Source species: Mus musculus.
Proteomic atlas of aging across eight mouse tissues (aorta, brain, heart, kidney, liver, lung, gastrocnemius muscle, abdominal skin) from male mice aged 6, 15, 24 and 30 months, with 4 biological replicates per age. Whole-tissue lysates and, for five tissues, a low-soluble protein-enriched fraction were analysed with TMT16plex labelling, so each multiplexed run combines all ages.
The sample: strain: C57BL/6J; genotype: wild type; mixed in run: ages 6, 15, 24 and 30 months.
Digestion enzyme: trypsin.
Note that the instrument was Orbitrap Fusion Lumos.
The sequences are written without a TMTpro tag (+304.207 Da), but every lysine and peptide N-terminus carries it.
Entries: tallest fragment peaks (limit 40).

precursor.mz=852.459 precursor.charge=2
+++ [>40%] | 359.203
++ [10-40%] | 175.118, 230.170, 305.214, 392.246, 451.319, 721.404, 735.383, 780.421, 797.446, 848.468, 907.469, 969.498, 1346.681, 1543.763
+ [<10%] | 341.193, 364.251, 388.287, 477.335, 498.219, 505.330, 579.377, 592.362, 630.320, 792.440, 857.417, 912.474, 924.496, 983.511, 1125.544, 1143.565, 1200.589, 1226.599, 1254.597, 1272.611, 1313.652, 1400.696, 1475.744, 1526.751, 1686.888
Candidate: SLSEADW[+31.9898]QK, 0.90
Molecular formula: C62[13C]14H120N14[15N]4O25
Calculated mass: 1702.9023 Da
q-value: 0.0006
Species: Mus musculus
Precursor neutral mass: 1702.903 Da
Order taken from the database: none
Marked peaks: cleaved tag 305.21, a1 364.25, b1 392.25, y1 451.32, a2 477.34, b2 505.33, y2 579.38, b3 592.36, b4 721.40, y3-NH3 780.42, b5 792.44, y3 797.45, b6 907.47, y4 912.47, y5 983.51, b7 1125.54